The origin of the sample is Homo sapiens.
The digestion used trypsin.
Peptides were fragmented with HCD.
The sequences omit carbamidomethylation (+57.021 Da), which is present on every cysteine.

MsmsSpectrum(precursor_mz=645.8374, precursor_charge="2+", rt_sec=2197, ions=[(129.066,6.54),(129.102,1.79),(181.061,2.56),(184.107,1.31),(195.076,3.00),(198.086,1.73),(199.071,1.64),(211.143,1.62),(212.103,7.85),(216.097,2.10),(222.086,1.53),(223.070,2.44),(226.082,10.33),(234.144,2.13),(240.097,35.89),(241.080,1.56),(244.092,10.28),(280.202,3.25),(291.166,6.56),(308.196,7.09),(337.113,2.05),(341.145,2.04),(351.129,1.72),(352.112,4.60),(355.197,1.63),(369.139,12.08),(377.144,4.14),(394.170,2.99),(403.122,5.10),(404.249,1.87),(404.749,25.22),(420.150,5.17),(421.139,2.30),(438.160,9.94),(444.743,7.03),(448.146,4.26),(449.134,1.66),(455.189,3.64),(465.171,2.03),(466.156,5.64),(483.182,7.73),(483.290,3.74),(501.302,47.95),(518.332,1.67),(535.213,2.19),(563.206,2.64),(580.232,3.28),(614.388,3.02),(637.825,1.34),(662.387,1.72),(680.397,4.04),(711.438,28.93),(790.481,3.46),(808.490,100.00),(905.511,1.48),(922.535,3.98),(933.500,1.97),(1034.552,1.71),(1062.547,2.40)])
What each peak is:
| m/z | ion |
|---|---|
| 234.144 | y2 +SK |
| 291.166 | y3 +G |
| 404.249 | y4 +L |
| 501.302 | y5 +P |
| 614.388 | y6 +L |
| 711.438 | y7 +P |
| 808.490 | y8 +P |
| 404.749 | y8^2 |
| 922.535 | y9 +N |
| 240.097 | b2 +(pyro)-QQ |
| 369.139 | b3 +E |
| 483.182 | b4 +N |
| 580.232 | b5 +P |
| 129.102 | y1-H2O |
| 483.290 | y5-H2O |
| 790.481 | y8-H2O |
| 905.511 | y9-NH3 |
| 1034.552 | y10-NH3 |
| 222.086 | b2-H2O |
| 223.070 | b2-NH3 |
| 351.129 | b3-H2O |
| 352.112 | b3-NH3 |
| 465.171 | b4-H2O |
| 466.156 | b4-NH3 |
| 563.206 | b5-NH3 |
| 212.103 | a2 |
| 341.145 | a3 |
| 455.189 | a4 |
| 211.143 | internal PL |
| 216.097 | internal EN-CO |
| 226.082 | internal EN-H2O |
| 244.092 | internal EN |
| 308.196 | internal PPL |
| 355.197 | internal PLGS |
| 518.332 | internal PPLPL |
First choice: (pyro)-QQENPPLPLGSK
Chance of being right: 0.99
Other candidates: nothing close
Elemental formula: C57H91N15O19 | Theoretical neutral mass: 1289.6616 Da | Precursor mass error: -1.0 ppm | Explained intensity: 82% | Bonds covered: 9 of 11 | From protein: Kunitz-type protease inhibitor 2 (SPINT2, O43291) | Organism: Homo sapiens | Residues whose order the peaks leave open: Q1-Q2, S11-K12